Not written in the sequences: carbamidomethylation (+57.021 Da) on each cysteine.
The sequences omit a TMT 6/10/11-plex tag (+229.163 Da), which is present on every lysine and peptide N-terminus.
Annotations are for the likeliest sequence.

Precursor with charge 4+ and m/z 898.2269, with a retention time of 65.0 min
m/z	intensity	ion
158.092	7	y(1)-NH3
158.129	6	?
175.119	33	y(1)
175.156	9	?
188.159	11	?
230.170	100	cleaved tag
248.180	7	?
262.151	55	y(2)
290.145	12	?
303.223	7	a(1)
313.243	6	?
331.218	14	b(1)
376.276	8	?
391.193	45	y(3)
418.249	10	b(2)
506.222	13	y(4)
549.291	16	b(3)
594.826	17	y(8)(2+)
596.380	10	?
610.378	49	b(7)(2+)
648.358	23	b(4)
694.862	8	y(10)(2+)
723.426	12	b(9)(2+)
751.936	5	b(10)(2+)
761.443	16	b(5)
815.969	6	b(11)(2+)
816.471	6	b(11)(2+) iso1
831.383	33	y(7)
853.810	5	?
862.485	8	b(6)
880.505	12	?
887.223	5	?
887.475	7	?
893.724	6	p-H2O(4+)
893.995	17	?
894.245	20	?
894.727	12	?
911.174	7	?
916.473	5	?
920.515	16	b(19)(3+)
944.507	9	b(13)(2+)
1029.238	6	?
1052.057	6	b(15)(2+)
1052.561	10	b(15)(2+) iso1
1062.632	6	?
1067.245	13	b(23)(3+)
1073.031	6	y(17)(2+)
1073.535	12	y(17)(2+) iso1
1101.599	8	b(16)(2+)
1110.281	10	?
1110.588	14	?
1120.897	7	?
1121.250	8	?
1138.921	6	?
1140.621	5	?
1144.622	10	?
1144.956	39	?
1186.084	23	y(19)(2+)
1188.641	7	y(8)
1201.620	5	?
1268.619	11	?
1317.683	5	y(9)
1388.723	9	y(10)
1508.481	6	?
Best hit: TSMVITKPEGQEQSQVAEKPVEDESR - secure, 99%
Calculated monoisotopic mass: 3588.8914 Da
Error: -3.6 ppm
Share of listed intensity explained: 68%
Bonds covered: 20 of 25
Protein: Inter-alpha-trypsin inhibitor heavy chain H4 (ITIH4, Q3T052)
Precursor neutral mass: 3588.878 Da
Specificity: one end was not made by the enzyme
Order not fixed by the main ion series: P8-E9, E12-Q13, S14-Q15, P20-E22

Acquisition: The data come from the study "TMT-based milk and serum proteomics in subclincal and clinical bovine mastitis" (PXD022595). The sample material stems from Bos taurus. Sample details: material: serum. For digestion, trypsin was used. Instrument for these spectra: Q Exactive.